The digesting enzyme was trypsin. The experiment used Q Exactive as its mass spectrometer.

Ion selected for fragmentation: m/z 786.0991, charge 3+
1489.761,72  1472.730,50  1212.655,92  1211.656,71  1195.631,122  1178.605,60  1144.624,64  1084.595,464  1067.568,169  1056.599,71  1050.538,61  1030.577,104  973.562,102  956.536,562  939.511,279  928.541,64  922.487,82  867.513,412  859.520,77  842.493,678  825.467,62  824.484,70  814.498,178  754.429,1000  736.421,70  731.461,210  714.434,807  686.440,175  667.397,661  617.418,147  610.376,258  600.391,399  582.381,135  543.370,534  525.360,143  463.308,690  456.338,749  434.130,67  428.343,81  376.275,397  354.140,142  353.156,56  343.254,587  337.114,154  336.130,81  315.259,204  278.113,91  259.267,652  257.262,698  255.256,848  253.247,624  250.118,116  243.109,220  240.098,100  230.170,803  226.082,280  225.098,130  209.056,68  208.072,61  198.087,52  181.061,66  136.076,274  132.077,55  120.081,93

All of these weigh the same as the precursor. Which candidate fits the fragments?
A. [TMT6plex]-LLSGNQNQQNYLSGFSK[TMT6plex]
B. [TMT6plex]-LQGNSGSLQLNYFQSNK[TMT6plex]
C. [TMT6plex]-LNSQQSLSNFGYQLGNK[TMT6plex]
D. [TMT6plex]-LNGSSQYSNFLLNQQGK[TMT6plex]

A = [TMT6plex]-LLSGNQNQQNYLSGFSK[TMT6plex]. The b and y ions that match come to 18 for A, 2 for B, 2 for C and 2 for D.

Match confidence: almost certain, 99%
Labelled peaks: 754.429 -> y5, 714.434 -> b5, 230.170 -> intact tag, 456.338 -> b2, 463.308 -> y2, 842.493 -> b6, 667.397 -> y4, 343.254 -> b1, 956.536 -> b7, 543.370 -> b3, 1084.595 -> b8, 867.513 -> y6, 600.391 -> b4, 376.275 -> y1, 939.511 -> b7-NH3, 136.076 -> Y immonium, 610.376 -> y3, 243.109 -> internal NQ, 315.259 -> a1, 814.498 -> a6, 686.440 -> a5, 1067.568 -> b8-NH3, 525.360 -> b3-H2O, 582.381 -> b4-H2O, 1195.631 -> b9-NH3, 250.118 -> internal NY-CO, 1030.577 -> y7, 120.081 -> F immonium, 1212.655 -> b9, 278.113 -> internal NY, 428.343 -> a2, 1489.761 -> b11, 1056.599 -> a8, 824.484 -> b6-H2O, 736.421 -> y5-H2O, 1144.624 -> y8, 928.541 -> a7, 825.467 -> b6-NH3, 1472.730 -> b11-NH3